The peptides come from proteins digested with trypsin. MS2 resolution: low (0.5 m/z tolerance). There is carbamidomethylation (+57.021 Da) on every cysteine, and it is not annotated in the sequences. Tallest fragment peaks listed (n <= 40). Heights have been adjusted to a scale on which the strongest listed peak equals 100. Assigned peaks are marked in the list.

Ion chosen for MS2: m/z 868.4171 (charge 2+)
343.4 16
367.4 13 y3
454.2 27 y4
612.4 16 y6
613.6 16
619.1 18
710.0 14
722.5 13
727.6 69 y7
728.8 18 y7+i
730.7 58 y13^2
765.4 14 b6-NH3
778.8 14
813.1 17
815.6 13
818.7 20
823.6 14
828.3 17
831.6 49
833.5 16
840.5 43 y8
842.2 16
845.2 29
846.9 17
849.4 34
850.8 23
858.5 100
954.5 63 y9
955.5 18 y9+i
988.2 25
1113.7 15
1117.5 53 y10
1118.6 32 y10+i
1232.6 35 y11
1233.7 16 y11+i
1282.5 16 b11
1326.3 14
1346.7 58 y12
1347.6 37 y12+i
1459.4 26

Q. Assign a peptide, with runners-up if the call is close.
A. LYINDYNLDSASYGK
Confidence: very strong
Close rivals: none found

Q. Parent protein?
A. Beta-xylanase (M408DRAFT_249852, A0A0C3AWY7), residues 264 to 278.